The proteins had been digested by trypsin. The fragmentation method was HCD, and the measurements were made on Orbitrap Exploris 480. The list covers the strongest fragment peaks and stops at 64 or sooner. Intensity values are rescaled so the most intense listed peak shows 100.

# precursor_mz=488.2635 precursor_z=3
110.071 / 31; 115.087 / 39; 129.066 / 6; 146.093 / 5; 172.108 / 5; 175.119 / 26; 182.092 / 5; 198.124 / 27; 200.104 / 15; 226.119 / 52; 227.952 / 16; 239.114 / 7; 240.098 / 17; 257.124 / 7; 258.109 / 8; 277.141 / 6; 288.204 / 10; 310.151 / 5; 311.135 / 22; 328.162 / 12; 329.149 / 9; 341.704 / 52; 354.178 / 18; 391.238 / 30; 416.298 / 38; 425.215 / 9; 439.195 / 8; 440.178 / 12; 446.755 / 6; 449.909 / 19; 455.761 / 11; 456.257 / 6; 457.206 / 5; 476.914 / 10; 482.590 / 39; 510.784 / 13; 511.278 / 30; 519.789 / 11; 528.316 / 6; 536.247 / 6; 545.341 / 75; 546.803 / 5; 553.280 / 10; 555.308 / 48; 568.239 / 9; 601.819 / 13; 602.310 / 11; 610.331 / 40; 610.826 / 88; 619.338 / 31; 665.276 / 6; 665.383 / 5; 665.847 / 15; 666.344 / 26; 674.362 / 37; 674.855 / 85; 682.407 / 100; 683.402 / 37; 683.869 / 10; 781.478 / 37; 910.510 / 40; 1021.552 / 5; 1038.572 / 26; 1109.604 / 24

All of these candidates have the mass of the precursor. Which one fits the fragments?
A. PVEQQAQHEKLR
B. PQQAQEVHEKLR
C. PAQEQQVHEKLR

B: PQQAQEVHEKLR. Series b and y, matched ions: 6 for A, 18 for B and 8 for C.

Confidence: very high, 99%
Explained peaks: y5+ (682.407) | y10-NH3++ (610.826) | y11-NH3++ (674.855) | y4+ (545.341) | y5++ (341.704) | b2+ (226.119) | y9++ (555.308) | y7+ (910.510) | y10-H2O++ (610.331) | prec-NH3+++ (482.590) | y3+ (416.298) | y11-H2O++ (674.362) | y10++ (619.338) | immonium H (110.071) | y8-NH3++ (511.278) | y6++ (391.238) | a2+ (198.124) | y1+ (175.119) | y8+ (1038.572) | y9+ (1109.604) | b3+ (354.178) | int. QE-H2O (240.098) | int. QA (200.104) | y8-H2O++ (510.784) | int. QQA (328.162) | y8++ (519.789) | y7++ (455.761) | b5+ (553.280) | y2+ (288.204) | b4+ (425.215) | int. QE (258.109) | int. QQ (257.124) | b5-NH3+ (536.247) | y7-H2O++ (446.755) | y4-NH3+ (528.316) | int. QA-CO (172.108) | y8-NH3+ (1021.552) | int. QAQE (457.206)